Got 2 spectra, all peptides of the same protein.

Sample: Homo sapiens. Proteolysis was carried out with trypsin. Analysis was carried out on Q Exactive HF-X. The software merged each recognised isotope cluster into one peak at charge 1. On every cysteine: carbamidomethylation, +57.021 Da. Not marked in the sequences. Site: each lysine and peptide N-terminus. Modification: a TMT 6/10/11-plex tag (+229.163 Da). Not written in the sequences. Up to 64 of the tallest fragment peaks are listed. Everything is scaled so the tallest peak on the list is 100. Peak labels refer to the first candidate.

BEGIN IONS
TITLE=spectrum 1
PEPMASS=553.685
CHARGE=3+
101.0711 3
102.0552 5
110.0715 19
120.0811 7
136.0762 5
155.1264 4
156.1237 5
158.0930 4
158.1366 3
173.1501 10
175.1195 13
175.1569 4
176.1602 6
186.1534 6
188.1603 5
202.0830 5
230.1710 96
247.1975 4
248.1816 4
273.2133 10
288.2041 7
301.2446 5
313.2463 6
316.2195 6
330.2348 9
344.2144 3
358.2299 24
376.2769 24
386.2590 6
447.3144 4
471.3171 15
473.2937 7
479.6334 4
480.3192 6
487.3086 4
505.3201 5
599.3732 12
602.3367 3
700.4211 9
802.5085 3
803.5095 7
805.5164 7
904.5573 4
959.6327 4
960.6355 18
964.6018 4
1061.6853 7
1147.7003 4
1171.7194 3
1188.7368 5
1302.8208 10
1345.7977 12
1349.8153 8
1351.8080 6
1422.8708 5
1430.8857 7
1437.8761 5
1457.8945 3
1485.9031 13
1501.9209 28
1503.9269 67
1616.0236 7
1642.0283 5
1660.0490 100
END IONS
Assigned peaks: 376.2769 y1 +K, 505.3201 y2 +E, 959.6327 y4 +PK, 480.3192 y4^2, 1188.7368 y6 +QT, 358.2299 b1 +Q, 471.3171 b2 +L, 599.3732 b3 +Q, 700.4211 b4 +T, 487.3086 y2-H2O, 1171.7194 y6-NH3, 330.2348 a1, 101.0711 immonium Q, 102.0552 immonium E, 230.1710 tag ion
Possible peptides:
* QLQTPKEK: 0.99

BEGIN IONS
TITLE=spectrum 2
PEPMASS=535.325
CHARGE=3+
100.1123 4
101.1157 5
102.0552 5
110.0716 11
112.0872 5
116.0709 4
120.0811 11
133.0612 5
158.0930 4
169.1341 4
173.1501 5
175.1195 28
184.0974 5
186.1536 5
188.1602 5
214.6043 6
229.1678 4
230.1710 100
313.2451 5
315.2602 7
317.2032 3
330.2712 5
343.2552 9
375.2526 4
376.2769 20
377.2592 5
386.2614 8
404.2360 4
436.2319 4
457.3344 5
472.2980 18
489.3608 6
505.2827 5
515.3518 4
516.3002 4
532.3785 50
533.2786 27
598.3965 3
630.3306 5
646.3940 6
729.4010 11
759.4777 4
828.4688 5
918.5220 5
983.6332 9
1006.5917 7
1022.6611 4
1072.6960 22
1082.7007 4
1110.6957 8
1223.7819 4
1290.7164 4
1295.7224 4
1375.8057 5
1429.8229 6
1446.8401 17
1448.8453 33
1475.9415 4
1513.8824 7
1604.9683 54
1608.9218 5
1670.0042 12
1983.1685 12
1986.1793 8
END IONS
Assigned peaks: 175.1195 y1 +R, 532.3785 y2 +K, 317.2032 b1 +S, 404.2360 b2 +S, 533.2786 b3 +E, 630.3306 b4 +P, 729.4010 b5 +V, 828.4688 b6 +V, 158.0930 y1-NH3, 515.3518 y2-NH3, 646.3940 y3-NH3, 759.4777 y4-NH3, 505.2827 a3, 102.0552 immonium E, 112.0872 immonium R-NH3, 230.1710 tag ion
Possible peptides:
* SSEPVVIMKR: 0.99

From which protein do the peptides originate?
Proliferation marker protein Ki-67 (MKI67, P46013).